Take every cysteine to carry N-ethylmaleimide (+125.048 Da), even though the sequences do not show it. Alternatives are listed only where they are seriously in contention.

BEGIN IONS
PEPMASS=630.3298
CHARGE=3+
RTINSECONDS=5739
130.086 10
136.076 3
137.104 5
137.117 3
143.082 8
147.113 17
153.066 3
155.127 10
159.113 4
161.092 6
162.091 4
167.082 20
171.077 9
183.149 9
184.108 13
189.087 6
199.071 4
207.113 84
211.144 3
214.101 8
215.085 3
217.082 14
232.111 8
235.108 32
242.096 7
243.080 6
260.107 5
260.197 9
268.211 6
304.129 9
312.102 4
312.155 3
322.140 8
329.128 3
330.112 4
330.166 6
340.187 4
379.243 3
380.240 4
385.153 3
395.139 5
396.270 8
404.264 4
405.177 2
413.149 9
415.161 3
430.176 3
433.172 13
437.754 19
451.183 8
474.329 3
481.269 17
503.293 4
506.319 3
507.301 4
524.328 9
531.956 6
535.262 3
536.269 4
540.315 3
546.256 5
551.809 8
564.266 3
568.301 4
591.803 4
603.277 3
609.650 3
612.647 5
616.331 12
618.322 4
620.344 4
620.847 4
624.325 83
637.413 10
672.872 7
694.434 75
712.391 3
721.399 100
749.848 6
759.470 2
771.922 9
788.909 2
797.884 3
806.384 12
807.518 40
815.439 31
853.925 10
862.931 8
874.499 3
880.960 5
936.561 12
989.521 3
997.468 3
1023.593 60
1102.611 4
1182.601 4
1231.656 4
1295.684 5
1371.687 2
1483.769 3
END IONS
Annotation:
mz,ion
721.399,y12++
624.325,precursor-H2O+++
815.439,y14++
437.754,y7++
147.113,y1+
806.384,b14-H2O++
616.331,y10++
130.086,y1-NH3+
771.922,y13++
260.197,y2+
862.931,b15-H2O++
551.809,y9++
232.111,a2+
242.096,b2-H2O+
672.872,y11++
749.848,b13-H2O++
243.080,b2-NH3+
880.960,y15++
260.107,b2+
1231.656,y10+
340.187,internal-PIE
330.112,b3-NH3+
380.240,y6++
1102.611,y9+
568.301,internal-PIELD
712.391,y12-H2O++
989.521,y8+
874.499,y7+
997.468,b9-H2O+
329.128,b3-H2O+
430.176,b4-H2O+
474.329,y4+
759.470,y6+
Peptide candidates: {"QMSTPIELDDRETLIK": "99%"}
PTMs: none | Formula: C80H137N21O29S | Calculated monoisotopic mass: 1887.9612 Da | Error: +3.4 ppm | Bonds covered: 13 of 15 | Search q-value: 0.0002 | From protein: T-complex protein 1 subunit delta (CCT4, Q9VK69) | Residues: 143-158 | Taxon: Drosophila melanogaster | Order taken from the database: R11-E12, T13-L14

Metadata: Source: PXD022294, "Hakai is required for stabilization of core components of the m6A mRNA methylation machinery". The origin of the sample is Drosophila melanogaster. Sample details: strain: S2R+; material: cells; silac mix: Hakai knockdown (heavy) vs lacZ control knockdown (light), forward. Enzyme: trypsin. Instrument: Q Exactive Plus, HCD.